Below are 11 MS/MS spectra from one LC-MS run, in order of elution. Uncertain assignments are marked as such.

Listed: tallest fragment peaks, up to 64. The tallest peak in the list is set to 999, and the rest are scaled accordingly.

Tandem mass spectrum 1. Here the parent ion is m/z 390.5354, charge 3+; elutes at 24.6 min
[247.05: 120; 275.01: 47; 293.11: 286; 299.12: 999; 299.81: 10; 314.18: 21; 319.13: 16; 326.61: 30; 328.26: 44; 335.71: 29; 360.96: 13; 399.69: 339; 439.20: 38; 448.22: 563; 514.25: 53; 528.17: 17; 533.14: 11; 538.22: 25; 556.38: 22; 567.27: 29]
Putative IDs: unidentified
Neutral mass: 1168.584 Da

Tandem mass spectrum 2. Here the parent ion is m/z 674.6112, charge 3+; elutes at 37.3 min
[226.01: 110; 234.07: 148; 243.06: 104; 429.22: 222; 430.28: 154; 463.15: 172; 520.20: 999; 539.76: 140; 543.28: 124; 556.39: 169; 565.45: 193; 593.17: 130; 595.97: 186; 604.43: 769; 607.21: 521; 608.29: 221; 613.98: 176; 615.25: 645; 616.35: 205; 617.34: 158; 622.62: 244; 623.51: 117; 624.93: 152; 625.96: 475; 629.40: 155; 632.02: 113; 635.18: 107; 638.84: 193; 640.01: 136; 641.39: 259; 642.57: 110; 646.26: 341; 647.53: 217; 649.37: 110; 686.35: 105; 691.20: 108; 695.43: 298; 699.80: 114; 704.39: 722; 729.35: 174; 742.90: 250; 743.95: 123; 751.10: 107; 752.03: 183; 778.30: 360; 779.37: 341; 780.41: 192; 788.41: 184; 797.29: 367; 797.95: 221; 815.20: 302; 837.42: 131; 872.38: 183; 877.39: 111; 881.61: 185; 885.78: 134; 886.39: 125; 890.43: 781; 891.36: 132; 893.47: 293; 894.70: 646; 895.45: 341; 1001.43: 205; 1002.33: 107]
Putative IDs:
1. NKWWYDKGEC[Trioxidation]GSGGGDSK - 0.90
Precursor error: -5.1 ppm
Neutral mass: 2020.812 Da
Assigned peaks:
  234.07 y2
  463.15 y5
  520.20 y6
  607.21 y7
  815.20 y9
  1001.43 y11
  565.45 y12(2+)
  622.62 y13(2+)
  704.39 y14(2+)
  797.29 y15(2+)
  890.43 y16(2+)
  243.06 b2
  429.22 b3
  615.25 b4
  778.30 b5
  604.43 b9(2+)
  752.03 b12(2+)
  837.42 b15(2+)
  894.70 b16(2+)
  625.96 b17(3+)
  646.26 y8-H2O
  742.90 b12-H2O(2+)
  539.76 b8(2+) or b14(3+)
  608.29 y7 M+1
  616.35 b4 M+1
  1002.33 y11 M+1

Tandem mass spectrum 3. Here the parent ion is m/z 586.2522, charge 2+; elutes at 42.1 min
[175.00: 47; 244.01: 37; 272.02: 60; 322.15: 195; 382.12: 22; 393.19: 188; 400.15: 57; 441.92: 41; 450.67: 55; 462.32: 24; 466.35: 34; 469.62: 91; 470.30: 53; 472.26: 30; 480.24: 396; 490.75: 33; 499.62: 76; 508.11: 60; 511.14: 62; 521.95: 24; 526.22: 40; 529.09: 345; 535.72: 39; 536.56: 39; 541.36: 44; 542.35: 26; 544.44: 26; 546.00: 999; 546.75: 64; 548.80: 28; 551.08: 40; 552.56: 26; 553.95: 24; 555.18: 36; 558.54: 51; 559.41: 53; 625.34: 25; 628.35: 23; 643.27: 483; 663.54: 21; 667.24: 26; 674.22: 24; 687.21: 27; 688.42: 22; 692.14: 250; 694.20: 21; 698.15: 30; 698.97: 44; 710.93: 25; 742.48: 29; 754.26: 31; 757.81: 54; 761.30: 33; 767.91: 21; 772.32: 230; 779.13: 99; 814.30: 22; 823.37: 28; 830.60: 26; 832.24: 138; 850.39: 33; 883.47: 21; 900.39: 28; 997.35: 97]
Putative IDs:
1. [Formyl]-GADQEYSAFR - 0.90
Precursor error: -3.7 ppm
Neutral mass: 1170.490 Da
Assigned peaks:
  175.00 y1
  322.15 y2
  393.19 y3
  480.24 y4
  643.27 y5
  772.32 y6
  900.39 y7
  272.02 b3
  400.15 b4
  529.09 b5
  692.14 b6
  779.13 b7
  850.39 b8
  997.35 b9
  625.34 y5-H2O
  754.26 y6-H2O
  382.12 b4-H2O
  511.14 b5-H2O
  674.22 b6-H2O
  761.30 b7-H2O
  832.24 b8-H2O
  244.01 a3

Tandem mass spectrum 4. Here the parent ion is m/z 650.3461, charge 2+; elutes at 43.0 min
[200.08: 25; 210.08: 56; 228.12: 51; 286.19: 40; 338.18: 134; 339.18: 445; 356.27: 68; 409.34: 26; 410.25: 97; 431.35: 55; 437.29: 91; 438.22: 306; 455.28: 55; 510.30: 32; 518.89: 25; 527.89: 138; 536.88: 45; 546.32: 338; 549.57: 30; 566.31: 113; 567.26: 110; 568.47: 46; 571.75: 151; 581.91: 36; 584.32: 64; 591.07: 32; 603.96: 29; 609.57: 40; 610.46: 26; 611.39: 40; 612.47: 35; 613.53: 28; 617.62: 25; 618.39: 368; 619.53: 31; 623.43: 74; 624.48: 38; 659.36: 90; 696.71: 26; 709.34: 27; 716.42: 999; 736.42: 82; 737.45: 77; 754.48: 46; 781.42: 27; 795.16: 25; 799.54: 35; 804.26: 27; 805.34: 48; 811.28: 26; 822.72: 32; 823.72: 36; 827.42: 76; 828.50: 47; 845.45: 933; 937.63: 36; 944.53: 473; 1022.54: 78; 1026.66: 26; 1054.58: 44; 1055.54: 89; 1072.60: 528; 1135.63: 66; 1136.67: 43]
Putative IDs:
1. QVQVEGLS[Formyl]GNIK - 0.90
Precursor error: -4.1 ppm
Neutral mass: 1298.678 Da
Assigned peaks:
  431.35 y4
  546.32 y5
  659.36 y6
  716.42 y7
  845.45 y8
  944.53 y9
  1072.60 y10
  536.88 y10(2+)
  228.12 b2
  455.28 b4
  584.32 b5
  754.48 b7
  827.42 y8-H2O
  1054.58 y10-H2O
  1055.54 y10-NH3
  527.89 y10-H2O(2+)
  210.08 b2-H2O
  338.18 b3-H2O
  339.18 b3-NH3
  437.29 b4-H2O
  438.22 b4-NH3
  566.31 b5-H2O
  623.43 b6-H2O
  736.42 b7-H2O
  1022.54 b10-H2O
  1135.63 b11-H2O
  200.08 a2
  624.48 b6-H2O M+1

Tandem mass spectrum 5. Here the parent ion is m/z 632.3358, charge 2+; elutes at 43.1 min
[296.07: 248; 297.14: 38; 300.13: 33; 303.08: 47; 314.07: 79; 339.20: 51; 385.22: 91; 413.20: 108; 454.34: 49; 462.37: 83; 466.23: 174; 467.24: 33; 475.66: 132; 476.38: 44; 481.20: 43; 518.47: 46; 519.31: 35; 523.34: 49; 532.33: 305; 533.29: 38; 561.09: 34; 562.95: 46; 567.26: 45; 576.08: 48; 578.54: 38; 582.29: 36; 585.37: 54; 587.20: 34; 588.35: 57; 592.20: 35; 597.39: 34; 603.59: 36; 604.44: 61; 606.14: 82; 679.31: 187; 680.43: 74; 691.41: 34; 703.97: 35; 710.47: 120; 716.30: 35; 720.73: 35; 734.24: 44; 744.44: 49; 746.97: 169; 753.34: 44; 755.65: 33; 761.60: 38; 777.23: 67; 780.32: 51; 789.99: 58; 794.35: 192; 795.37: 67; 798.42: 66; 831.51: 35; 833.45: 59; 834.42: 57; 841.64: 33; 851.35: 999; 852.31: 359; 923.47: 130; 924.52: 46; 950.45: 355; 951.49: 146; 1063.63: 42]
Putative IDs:
1. LSIVGDGK[Formyl]YGAR - 0.90
Precursor error: -3.8 ppm
Neutral mass: 1262.657 Da
Assigned peaks:
  303.08 y3
  466.23 y4
  679.31 y6
  794.35 y7
  851.35 y8
  950.45 y9
  475.66 y9(2+)
  532.33 y10(2+)
  413.20 b4
  585.37 b6
  798.42 b8
  833.45 y8-H2O
  296.07 b3-H2O
  567.26 b6-H2O
  780.32 b8-H2O
  385.22 a4
  467.24 y4 M+1
  680.43 y6 M+1
  795.37 y7 M+1
  852.31 y8 M+1
  951.49 y9 M+1

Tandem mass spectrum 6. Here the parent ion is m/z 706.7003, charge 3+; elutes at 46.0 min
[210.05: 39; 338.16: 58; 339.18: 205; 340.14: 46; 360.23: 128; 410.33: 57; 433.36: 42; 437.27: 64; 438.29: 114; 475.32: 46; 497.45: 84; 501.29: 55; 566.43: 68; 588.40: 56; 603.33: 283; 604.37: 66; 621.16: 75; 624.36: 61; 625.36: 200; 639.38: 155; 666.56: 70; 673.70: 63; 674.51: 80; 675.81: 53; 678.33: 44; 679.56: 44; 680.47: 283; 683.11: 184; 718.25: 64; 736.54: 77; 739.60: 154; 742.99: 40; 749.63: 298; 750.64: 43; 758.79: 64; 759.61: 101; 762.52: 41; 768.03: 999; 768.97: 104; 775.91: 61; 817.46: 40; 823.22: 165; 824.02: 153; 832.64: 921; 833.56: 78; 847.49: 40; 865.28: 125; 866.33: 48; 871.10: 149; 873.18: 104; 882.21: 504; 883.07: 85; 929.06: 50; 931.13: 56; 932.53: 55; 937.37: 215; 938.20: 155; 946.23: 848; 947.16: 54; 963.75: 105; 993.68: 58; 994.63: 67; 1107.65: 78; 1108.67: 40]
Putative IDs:
1. QVQVEGLSGNIKFDQN[Deamidated]GKR - 0.98
Precursor error: -3.5 ppm
Neutral mass: 2117.079 Da
Assigned peaks:
  360.23 y3
  475.32 y4
  603.33 y5
  718.25 y6
  865.28 y7
  433.36 y7(2+)
  993.68 y8
  497.45 y8(2+)
  639.38 y11(2+)
  683.11 y12(2+)
  739.60 y13(2+)
  768.03 y14(2+)
  832.64 y15(2+)
  882.21 y16(2+)
  946.23 y17(2+)
  847.49 y7-H2O
  873.18 y16-H2O(2+)
  210.05 b2-H2O
  338.16 b3-H2O
  339.18 b3-NH3
  437.27 b4-H2O
  438.29 b4-NH3
  624.36 b6-NH3
  1107.65 b11-H2O
  749.63 b14-H2O(2+)
  871.10 b16-H2O(2+)
  963.75 b18-H2O(2+)
  604.37 y5 M+1
  866.33 y7 M+1
  1108.67 b11-H2O M+1

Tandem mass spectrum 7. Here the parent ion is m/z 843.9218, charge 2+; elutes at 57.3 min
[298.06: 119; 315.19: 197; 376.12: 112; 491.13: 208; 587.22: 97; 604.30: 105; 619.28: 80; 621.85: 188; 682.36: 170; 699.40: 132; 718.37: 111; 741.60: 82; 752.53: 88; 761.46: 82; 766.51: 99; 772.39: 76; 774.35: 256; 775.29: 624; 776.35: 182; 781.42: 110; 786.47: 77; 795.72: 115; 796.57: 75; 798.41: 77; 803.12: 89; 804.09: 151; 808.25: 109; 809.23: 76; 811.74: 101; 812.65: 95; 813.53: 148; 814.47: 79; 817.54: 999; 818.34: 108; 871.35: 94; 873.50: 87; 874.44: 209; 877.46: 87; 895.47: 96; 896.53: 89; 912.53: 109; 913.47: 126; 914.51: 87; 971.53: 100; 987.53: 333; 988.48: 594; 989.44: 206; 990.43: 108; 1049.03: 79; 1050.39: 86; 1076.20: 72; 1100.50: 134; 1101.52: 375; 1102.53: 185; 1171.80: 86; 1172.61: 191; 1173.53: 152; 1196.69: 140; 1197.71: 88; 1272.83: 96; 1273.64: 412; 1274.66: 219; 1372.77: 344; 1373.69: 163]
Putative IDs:
1. WQVTAINVGNIN[Deamidated]NDK - 0.80
2. WQVTAINVGNINN[Deamidated]DK - 0.15
Neutral mass: 1685.829 Da
Assigned peaks for the leading candidate:
  376.12 y3
  491.13 y4
  604.30 y5
  718.37 y6
  775.29 y7
  874.44 y8
  988.48 y9
  1101.52 y10
  1172.61 y11
  1273.64 y12
  1372.77 y13
  315.19 b2
  699.40 b6
  813.53 b7
  912.53 b8
  1196.69 b11
  298.06 b2-NH3
  682.36 b6-NH3
  895.47 b8-NH3
  776.35 y7 M+1
  814.47 b7 M+1
  989.44 y9 M+1
  1102.53 y10 M+1
  1173.53 y11 M+1
  1197.71 b11 M+1
  1274.66 y12 M+1
  1373.69 y13 M+1

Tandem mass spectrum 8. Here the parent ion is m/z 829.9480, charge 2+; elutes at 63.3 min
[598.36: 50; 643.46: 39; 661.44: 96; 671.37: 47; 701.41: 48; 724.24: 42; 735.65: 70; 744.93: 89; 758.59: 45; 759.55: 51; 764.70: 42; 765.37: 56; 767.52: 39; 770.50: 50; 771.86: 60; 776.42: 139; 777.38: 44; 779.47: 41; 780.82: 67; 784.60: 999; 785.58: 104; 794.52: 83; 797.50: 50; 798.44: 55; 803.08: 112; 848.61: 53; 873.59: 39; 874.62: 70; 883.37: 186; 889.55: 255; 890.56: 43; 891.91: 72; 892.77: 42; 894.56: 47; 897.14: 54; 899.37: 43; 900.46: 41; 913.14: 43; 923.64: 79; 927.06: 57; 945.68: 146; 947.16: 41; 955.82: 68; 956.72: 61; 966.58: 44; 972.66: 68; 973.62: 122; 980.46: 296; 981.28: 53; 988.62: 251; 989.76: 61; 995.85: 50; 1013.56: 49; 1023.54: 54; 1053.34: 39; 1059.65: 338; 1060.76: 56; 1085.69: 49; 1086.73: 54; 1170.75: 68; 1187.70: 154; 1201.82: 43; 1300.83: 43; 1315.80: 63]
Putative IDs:
1. GLSTLQAVLDS[Formyl]AAEKK - 0.55
2. GLSTLQAVLDSAAEK[Formyl]K - 0.25
3. GLSTLQAVLDSAAEKK[Formyl] - 0.05
4. something unlisted - 0.15
Neutral mass: 1657.881 Da
Assigned peaks for the leading candidate:
  661.44 y6
  776.42 y7
  889.55 y8
  988.62 y9
  1059.65 y10
  1187.70 y11
  1300.83 y12
  744.93 y14(2+)
  671.37 b7
  770.50 b8
  1170.75 y11-NH3
  980.46 b10-H2O
  1085.69 a11
  777.38 y7 M+1
  890.56 y8 M+1
  981.28 b10-H2O M+1
  989.76 y9 M+1
  1060.76 y10 M+1

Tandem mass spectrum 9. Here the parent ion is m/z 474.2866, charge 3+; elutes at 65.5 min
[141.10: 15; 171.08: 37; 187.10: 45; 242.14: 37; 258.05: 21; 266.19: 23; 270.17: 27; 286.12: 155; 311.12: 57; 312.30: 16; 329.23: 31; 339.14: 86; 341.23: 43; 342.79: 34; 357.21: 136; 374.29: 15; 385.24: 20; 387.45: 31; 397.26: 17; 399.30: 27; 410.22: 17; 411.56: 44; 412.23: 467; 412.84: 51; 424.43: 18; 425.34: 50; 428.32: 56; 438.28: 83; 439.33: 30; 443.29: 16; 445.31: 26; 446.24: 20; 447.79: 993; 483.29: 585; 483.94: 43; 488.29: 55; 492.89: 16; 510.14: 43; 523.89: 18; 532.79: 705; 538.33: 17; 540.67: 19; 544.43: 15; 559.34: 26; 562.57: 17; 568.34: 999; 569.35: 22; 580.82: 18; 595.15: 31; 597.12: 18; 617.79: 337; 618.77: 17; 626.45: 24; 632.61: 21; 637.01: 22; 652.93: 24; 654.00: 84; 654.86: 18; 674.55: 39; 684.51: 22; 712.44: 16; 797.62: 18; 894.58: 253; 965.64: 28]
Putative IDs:
1. ADVAVAPLT[Dehydrated]ITLVR - 0.80
2. something unlisted - 0.20
Neutral mass: 1419.838 Da
Assigned peaks:
  488.29 y4
  684.51 y6
  342.79 y6(2+)
  399.30 y7(2+)
  894.58 y8
  447.79 y8(2+)
  965.64 y9
  483.29 y9(2+)
  532.79 y10(2+)
  568.34 y11(2+)
  617.79 y12(2+)
  187.10 b2
  286.12 b3
  357.21 b4
  339.14 b4-H2O
  438.28 b5-H2O
  329.23 a4
  439.33 b5-H2O M+1

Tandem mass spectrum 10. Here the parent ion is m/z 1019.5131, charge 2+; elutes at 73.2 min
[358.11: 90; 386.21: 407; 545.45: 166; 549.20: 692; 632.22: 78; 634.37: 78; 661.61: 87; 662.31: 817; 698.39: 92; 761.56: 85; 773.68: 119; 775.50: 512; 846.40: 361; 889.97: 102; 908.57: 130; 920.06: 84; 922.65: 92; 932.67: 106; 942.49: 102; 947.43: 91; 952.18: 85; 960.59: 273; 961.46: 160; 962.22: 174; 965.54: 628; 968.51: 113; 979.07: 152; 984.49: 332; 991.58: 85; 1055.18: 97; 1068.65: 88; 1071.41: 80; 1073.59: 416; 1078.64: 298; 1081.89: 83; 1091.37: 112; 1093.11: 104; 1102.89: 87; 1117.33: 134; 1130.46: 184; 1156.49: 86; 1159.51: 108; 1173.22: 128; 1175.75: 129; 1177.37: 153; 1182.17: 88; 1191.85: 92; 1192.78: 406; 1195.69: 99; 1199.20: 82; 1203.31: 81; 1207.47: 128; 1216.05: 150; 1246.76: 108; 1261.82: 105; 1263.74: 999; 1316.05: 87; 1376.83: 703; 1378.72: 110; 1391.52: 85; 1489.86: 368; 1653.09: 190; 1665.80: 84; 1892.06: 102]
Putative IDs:
1. [Formyl]-GYHYIIANLGFTDGDLLK - 0.85
2. something unlisted - 0.15
Precursor error: -4.5 ppm
Neutral mass: 2037.012 Da
Assigned peaks:
  545.45 y5
  761.56 y7
  908.57 y8
  965.54 y9
  1078.64 y10
  1192.78 y11
  1263.74 y12
  632.22 y12(2+)
  1376.83 y13
  1489.86 y14
  1653.09 y15
  386.21 b3
  549.20 b4
  662.31 b5
  775.50 b6
  846.40 b7
  960.59 b8
  1073.59 b9
  1378.72 b12
  1665.80 b15
  889.97 b16(2+)
  1892.06 b17
  1175.75 y11-NH3
  1246.76 y12-NH3
  942.49 b8-H2O
  358.11 a3
  634.37 a5
  961.46 b8 M+1

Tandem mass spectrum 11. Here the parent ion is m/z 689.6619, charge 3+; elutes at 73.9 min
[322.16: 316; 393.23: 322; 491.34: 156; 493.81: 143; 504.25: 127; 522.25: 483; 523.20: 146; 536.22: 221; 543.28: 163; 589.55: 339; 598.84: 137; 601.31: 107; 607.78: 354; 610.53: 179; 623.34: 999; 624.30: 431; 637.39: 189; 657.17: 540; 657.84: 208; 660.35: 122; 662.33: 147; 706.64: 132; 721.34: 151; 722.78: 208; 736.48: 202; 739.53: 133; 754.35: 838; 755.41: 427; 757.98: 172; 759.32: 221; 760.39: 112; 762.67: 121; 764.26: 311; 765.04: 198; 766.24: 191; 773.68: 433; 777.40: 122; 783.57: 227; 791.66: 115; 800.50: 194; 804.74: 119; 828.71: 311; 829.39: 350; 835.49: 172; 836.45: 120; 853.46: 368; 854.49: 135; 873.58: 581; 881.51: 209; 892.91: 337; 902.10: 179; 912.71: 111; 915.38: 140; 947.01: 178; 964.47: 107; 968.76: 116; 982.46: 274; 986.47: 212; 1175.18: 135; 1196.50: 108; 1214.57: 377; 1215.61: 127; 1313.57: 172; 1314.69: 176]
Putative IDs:
1. YTSALTYDAVQ[Deamidated]VMTEAFR - 0.99
Precursor error: -1.3 ppm
Neutral mass: 2065.964 Da
Assigned peaks:
  322.16 y2
  393.23 y3
  522.25 y4
  623.34 y5
  754.35 y6
  853.46 y7
  982.46 y8
  902.10 y16(2+)
  536.22 b5
  637.39 b6
  800.50 b7
  915.38 b8
  986.47 b9
  493.81 b9(2+)
  543.28 b10(2+)
  1214.57 b11
  607.78 b11(2+)
  1313.57 b12
  657.17 b12(2+)
  722.78 b13(2+)
  773.68 b14(2+)
  873.58 b16(2+)
  947.01 b17(2+)
  504.25 y4-H2O
  964.47 y8-H2O
  1196.50 b11-H2O
  598.84 b11-H2O(2+)
  764.26 b14-H2O(2+)
  523.20 y4 M+1
  624.30 y5 M+1
  755.41 y6 M+1
  854.49 y7 M+1
  1215.61 b11 M+1
  1314.69 b12 M+1

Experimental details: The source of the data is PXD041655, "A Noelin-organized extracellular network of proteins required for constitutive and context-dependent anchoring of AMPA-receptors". Species listed for the study: Mus musculus and Rattus norvegicus. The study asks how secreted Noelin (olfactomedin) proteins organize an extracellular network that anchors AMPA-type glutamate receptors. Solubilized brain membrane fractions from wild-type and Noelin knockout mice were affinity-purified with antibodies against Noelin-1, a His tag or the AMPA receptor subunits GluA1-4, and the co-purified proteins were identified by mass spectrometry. Recorded for this sample: method: Orbitrap Elite, nanoLC-MS/MS, CID top-10, positive; genotype: wild type; treatment: affinity purification with anti-GluA1-4 antibody mix. The sample was digested using trypsin. Fragmented using CID. Fragment masses are of low resolution, good to about 0.5 m/z.